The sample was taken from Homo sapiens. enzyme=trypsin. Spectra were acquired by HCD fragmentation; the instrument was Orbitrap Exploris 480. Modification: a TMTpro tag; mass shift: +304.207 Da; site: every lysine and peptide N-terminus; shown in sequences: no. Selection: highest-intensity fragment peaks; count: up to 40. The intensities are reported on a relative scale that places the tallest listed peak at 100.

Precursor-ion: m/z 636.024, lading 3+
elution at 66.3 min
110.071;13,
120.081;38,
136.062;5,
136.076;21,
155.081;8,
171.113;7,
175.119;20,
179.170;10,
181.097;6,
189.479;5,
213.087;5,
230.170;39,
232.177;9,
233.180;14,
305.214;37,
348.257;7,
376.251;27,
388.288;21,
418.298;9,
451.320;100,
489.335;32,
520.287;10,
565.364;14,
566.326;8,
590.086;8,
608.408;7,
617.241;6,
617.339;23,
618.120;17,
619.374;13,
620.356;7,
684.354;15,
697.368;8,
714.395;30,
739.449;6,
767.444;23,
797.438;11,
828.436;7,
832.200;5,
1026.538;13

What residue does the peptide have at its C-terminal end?
R, that is, arginine.

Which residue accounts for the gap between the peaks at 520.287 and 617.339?
Observed 97.052, residue mass 97.053, matched to proline (P).

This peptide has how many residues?
14 residues long.

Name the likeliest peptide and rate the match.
{"AIFMIPTNPPPTFR": 0.99}

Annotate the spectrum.
* 120.081 = F immonium
* 175.119 = y1
* 305.214 = tag ion
* 348.257 = a1
* 376.251 = b1
* 489.335 = b2
* 520.287 = y4
* 608.408 = a3
* 617.339 = y5
* 697.368 = y6-NH3
* 714.395 = y6
* 739.449 = a4
* 767.444 = b4
* 828.436 = y7
* 1026.538 = y9

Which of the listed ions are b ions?
b1, b2 and b4.